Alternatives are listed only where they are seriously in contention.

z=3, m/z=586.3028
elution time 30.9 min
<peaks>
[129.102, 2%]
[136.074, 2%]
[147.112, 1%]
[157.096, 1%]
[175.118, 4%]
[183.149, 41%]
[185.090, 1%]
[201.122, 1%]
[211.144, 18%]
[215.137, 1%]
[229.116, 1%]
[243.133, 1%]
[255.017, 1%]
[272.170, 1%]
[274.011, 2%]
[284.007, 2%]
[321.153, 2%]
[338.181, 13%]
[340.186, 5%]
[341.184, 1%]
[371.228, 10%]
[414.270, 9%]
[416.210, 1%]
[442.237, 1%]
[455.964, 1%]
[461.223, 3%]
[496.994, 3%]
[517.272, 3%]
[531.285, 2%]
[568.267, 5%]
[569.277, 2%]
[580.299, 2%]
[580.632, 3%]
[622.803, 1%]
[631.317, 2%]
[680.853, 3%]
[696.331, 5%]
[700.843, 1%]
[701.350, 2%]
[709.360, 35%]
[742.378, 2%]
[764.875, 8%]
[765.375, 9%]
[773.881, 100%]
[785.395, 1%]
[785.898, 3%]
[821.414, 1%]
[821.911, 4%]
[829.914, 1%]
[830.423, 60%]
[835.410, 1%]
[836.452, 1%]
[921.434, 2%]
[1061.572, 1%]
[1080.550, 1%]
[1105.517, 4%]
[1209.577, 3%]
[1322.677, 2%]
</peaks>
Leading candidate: PLEGVRPSPQQTEYR, probability 99%
Theoretical neutral mass: 1755.8904 Da
Precursor error: -2.2 ppm
Observed mass: 1755.887 Da
Ions assigned:
* 129.102 = int GV-28
* 136.074 = imm. Y
* 157.096 = int GV
* 175.118 = y1
* 183.149 = a2
* 185.090 = int PS
* 211.144 = b2
* 215.137 = int LE-28
* 243.133 = int LE
* 321.153 = y2-17
* 338.181 = y2
* 340.186 = b3
* 442.237 = int EGVR
* 461.223 = y7(2+)
* 531.285 = b10(2+)
* 568.267 = y4
* 580.299 = prec-18(3+)
* 580.632 = prec-17(3+)
* 622.803 = y10-17(2+)
* 631.317 = y10(2+)
* 680.853 = y11(2+)
* 696.331 = y5
* 700.843 = y12-17(2+)
* 701.350 = b13-18(2+)
* 709.360 = y12(2+)
* 764.875 = y13-18(2+)
* 765.375 = y13-17(2+)
* 773.881 = y13(2+)
* 821.414 = y14-18(2+)
* 821.911 = y14-17(2+)
* 830.423 = y14(2+)
* 836.452 = b8
* 921.434 = y7
* 1061.572 = b10
* 1105.517 = y9

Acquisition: Sample source (organism): Homo sapiens. Ion dissociation was performed by HCD.